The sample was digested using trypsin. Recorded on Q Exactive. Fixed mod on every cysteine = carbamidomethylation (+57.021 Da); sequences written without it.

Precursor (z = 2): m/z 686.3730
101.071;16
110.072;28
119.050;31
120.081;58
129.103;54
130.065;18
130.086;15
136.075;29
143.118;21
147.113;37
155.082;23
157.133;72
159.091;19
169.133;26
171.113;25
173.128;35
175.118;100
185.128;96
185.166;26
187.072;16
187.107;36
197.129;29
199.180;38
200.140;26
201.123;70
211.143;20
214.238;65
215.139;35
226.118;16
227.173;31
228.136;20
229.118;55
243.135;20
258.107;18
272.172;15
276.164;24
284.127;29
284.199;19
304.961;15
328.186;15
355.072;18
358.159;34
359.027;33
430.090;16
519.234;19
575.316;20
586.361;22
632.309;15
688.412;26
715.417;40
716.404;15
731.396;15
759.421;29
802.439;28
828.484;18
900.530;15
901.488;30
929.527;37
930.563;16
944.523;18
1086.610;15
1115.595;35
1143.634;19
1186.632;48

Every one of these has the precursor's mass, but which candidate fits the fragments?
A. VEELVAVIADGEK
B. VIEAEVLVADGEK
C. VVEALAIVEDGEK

A, that is, VEELVAVIADGEK. Matches (b and y ions) = 8 for A, 3 for B and 2 for C.

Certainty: almost certain
Matched peaks:
- y1-18, 129.103
- y1-17, 130.086
- y1, 147.113
- a2, 201.123
- b2, 229.118
- b3, 358.159
- y5, 519.234
- y7, 731.396
- y8, 802.439
- y9, 901.488
- y11, 1143.634